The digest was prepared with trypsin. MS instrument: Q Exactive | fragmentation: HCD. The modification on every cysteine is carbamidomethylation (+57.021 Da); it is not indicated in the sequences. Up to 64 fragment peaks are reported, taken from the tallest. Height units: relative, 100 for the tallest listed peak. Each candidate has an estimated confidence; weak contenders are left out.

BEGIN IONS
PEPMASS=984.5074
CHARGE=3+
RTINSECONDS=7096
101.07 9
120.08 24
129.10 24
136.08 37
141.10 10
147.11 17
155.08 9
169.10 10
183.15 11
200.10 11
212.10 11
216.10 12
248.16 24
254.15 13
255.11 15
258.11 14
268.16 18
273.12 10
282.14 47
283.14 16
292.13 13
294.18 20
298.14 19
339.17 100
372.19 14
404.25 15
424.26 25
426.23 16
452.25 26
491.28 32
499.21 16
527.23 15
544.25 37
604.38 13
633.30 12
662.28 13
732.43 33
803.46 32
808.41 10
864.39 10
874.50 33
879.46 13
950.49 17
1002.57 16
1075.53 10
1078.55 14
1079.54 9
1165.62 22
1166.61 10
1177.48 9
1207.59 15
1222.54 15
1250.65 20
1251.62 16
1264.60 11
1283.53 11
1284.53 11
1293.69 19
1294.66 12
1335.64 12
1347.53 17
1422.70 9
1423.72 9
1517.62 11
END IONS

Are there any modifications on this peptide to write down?
Yes, it carries cyclisation to pyroglutamate on the N-terminus.

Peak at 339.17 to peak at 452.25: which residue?
Delta = 113.08; match: leucine or isoleucine (L/I) (residue mass 113.08).

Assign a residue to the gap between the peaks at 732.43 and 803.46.
They sit 71.03 apart, and that matches alanine (A) (residue mass 71.04).

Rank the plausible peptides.
[-17.0265]-QAVGLPAEKPVGEAAQEGAYQAAGAISGVTK
Chance of being right: 99%
Other possibilities: none found

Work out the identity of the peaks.
| m/z | ion |
|---|---|
| 147.11 | y1 |
| 248.16 | y2 |
| 404.25 | y4 |
| 491.28 | y5 |
| 732.43 | y8 |
| 803.46 | y9 |
| 874.50 | y10 |
| 1002.57 | y11 |
| 1165.62 | y12 |
| 1293.69 | y14 |
| 1166.61 | y24^2+ |
| 1250.65 | y26^2+ |
| 282.14 | b3 |
| 339.17 | b4 |
| 452.25 | b5 |
| 129.10 | y1-H2O |
| 155.08 | a2 |
| 254.15 | a3 |
| 424.26 | a5 |
| 141.10 | int PA-CO |
| 169.10 | int PA |
| 200.10 | int AQ |
| 258.11 | int QE |
| 268.16 | int GLP |
| 292.13 | int YQ |
| 298.14 | int PAE |
| 426.23 | int PAEK |
| 101.07 | immonium Q |
| 136.08 | immonium Y |

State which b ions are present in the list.
b3, b4 and b5.

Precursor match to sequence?
The error is -1.1 ppm relative to the theoretical m/z of 984.5085.